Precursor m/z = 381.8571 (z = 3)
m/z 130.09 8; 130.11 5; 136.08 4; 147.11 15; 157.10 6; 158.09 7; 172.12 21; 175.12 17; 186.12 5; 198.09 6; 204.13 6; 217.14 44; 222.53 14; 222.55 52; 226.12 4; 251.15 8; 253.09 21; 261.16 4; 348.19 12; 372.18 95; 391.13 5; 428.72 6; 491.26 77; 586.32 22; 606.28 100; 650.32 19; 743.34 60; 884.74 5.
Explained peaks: 157.10 b2, 158.09 y1-NH3, 175.12 y1, 251.15 int IH, 253.09 int HD, 372.18 y6²⁺, 428.72 y7²⁺, 491.26 y4, 606.28 y5, 743.34 y6
Candidate peptides:
  GVMIHDSQTR: secure
PTMs: none; Theoretical neutral mass: 1142.5502 Da; Share of listed intensity explained: 61%; Source protein: Alcohol dehydrogenase 1 (KK1_009135, A0A151TSB7)

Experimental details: Derived from Cajanus cajan. Experimental condition: material: leaf. Digestion enzyme: trypsin. Acquired on Q Exactive HF.